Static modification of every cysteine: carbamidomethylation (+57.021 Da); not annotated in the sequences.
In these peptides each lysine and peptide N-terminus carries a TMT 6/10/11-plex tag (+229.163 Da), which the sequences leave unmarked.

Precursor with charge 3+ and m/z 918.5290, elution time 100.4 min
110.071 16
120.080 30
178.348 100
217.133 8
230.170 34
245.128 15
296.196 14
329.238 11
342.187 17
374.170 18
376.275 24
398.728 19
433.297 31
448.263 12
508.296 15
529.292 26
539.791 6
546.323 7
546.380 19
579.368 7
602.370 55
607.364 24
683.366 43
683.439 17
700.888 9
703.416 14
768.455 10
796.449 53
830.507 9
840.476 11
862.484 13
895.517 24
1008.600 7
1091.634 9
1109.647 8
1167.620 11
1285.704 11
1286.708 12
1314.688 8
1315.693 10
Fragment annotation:
| m/z | ion |
|---|---|
| 376.28 | y_1 +K |
| 433.30 | y_2 +G |
| 546.38 | y_3 +L |
| 683.44 | y_4 +H |
| 830.51 | y_5 +F |
| 1285.70 | y_9 |
| 529.29 | b_3 +ANN |
| 683.37 | b_5 +PG |
| 796.45 | b_6 +I |
| 895.52 | b_7 +V |
| 1008.60 | b_8 +L |
| 1109.65 | b_9 +T |
| 1091.63 | b_9-H2O |
| 768.46 | a_6 |
| 110.07 | immonium H |
| 120.08 | immonium F |
| 230.17 | tag ion |
| 1286.71 | y_9+i |
ID: ANNPGIVLTFVLPTEQFHLGK - 0.99
Elemental formula: C123[13C]8H207N29[15N]2O33 | Precursor mass error: -1.1 ppm | Intensity explained: 49% | Backbone bonds with an ion: 12 of 20 | Source protein: Probable ATP-dependent RNA helicase DDX56 (DDX56, Q9NY93) | Residues: 379-399 | Precursor neutral mass: 2752.565 Da | Order not fixed by the main ion series: A1-N3, P4-G5, F10-L12, P13-Q16

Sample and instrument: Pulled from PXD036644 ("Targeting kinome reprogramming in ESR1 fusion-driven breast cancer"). The study covers Homo sapiens and Mus musculus. Cryo-pulverized tumors lysed in 8M urea, LysC/trypsin digested, TMT11 labelled, high-pH RP fractionated (96 to 25 fractions); Fe-NTA phosphopeptide enrichment; Easy-nLC 1200 with Orbitrap Fusion Lumos, HCD. The sample: material: patient-derived xenograft tumor; clinical group: ER-positive breast cancer; fraction: 05. The peptides come from proteins digested with trypsin. Fragmentation = HCD.